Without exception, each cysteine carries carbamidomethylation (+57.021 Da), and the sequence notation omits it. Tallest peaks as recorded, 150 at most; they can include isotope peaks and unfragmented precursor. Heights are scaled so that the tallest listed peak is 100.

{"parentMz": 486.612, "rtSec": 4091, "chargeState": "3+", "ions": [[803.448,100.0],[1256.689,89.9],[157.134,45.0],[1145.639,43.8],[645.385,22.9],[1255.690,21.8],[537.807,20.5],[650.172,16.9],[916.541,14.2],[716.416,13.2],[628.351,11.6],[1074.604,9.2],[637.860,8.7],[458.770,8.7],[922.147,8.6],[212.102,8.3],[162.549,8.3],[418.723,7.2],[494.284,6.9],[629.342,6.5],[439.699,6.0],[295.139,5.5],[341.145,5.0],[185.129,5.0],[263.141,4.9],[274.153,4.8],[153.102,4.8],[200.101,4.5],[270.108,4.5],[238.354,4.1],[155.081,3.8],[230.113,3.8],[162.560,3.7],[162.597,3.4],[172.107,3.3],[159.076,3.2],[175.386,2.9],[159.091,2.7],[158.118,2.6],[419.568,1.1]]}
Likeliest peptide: ALQASALSAWRGVK (secure, 99%)
Modified residues: none
Molecular formula: C65H108N20O18
Monoisotopic mass: 1456.8150 Da
Share of listed intensity explained: 79%
Annotation: 157.13 (a2), 159.08 (internal AS), 159.09 (W immonium), 172.11 (internal QA-CO), 185.13 (b2), 200.10 (internal QA), 212.10 (internal ASA-H2O), 230.11 (internal ASA), 458.77 (y8++), 494.28 (y9++), 537.81 (y10++), 628.35 (y5-NH3), 645.39 (y5), 716.42 (y6), 803.45 (y7), 916.54 (y8), 1074.60 (y10), 1145.64 (y11), 1255.69 (y12-H2O), 1256.69 (y12-NH3)

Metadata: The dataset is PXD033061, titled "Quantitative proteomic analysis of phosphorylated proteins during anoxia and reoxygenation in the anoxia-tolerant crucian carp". Sample origin: Carassius carassius. The sample: material: brain; extract: phosphopeptides (TiO2 enrichment). The digest was prepared with trypsin. The measurements were made on Q Exactive.